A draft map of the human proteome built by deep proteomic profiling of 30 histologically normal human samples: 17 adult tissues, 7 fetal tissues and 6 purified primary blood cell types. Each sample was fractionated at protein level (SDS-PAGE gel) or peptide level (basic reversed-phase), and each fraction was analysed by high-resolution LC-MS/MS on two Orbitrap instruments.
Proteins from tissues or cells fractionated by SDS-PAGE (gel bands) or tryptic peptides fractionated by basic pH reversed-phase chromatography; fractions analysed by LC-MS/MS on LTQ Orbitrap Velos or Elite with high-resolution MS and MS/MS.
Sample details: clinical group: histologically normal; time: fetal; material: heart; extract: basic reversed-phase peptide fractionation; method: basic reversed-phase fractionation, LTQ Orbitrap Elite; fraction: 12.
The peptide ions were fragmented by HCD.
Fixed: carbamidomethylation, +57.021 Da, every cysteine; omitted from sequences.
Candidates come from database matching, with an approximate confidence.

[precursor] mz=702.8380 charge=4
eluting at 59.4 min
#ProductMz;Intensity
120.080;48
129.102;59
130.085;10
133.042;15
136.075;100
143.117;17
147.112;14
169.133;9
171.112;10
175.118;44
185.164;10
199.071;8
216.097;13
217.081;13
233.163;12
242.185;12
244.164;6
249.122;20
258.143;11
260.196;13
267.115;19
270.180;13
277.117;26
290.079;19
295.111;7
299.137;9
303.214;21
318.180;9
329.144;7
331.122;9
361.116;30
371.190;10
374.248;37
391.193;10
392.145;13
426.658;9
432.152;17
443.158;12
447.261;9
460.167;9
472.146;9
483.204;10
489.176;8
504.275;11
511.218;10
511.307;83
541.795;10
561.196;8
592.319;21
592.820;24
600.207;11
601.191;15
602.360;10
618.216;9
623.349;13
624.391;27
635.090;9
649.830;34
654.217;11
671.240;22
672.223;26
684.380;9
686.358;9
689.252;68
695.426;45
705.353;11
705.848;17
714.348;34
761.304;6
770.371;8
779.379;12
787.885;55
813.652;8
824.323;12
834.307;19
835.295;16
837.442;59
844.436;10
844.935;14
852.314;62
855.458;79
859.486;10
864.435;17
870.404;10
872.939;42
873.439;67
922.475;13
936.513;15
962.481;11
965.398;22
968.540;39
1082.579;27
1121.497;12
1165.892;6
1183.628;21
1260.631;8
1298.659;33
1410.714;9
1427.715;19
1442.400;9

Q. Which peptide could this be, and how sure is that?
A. QEACEAYLVGLFEDTNLCAIHAKR
Assignment confidence: fairly confident

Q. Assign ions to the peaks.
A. 175.12 (y1); 303.21 (y2); 374.25 (y3); 511.31 (y4); 624.39 (y5); 695.43 (y6); 855.46 (y7); 968.54 (y8); 1082.58 (y9); 541.80 (y9 2+); 1183.63 (y10); 592.32 (y10 2+); 1298.66 (y11); 649.83 (y11 2+); 714.35 (y12 2+); 787.89 (y13 2+); 844.44 (y14 2+); 872.94 (y15 2+); 922.48 (y16 2+); 329.14 (b3); 489.18 (b4); 618.22 (b5); 689.25 (b6); 852.31 (b7); 965.40 (b8); 1121.50 (b10); 705.35 (y12-H2O 2+); 779.38 (y13-NH3 2+); 864.44 (y15-NH3 2+); 472.15 (b4-NH3); 600.21 (b5-H2O); 601.19 (b5-NH3); 671.24 (b6-H2O); 672.22 (b6-NH3); 834.31 (b7-H2O); 835.30 (b7-NH3); 824.32 (a7); 143.12 (internal GL-CO); 171.11 (internal GL); 199.07 (internal DT-H2O); 216.10 (internal TN); 217.08 (internal DT); 249.12 (internal FE-CO); 270.18 (internal LVG); 277.12 (internal FE); 290.08 (internal CE); 318.18 (internal GLF); 331.12 (internal DTN); 361.12 (internal EAC); 392.15 (internal FED); 432.15 (internal ACEA); 447.26 (internal AYLV); 460.17 (internal EDTN); 120.08 (F immonium); 133.04 (C(cam) immonium); 136.08 (Y immonium); 592.82 (y10 2+ isotope); 844.94 (y14 2+ isotope); 873.44 (y15 2+ isotope)

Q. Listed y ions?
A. y1, y2, y3, y4, y5, y6, y7, y8, y9, y10, y11, y12, y13, y14, y15 and y16.

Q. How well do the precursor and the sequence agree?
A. The m/z calculates to 702.8415, so the error is -5.0 ppm.

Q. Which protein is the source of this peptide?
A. Histone H3.1 (H3C1, P68431), residues 94 to 117.

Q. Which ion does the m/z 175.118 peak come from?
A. The ion at m/z 175.118 is y1, corresponding to the last residue (R), charge 1+.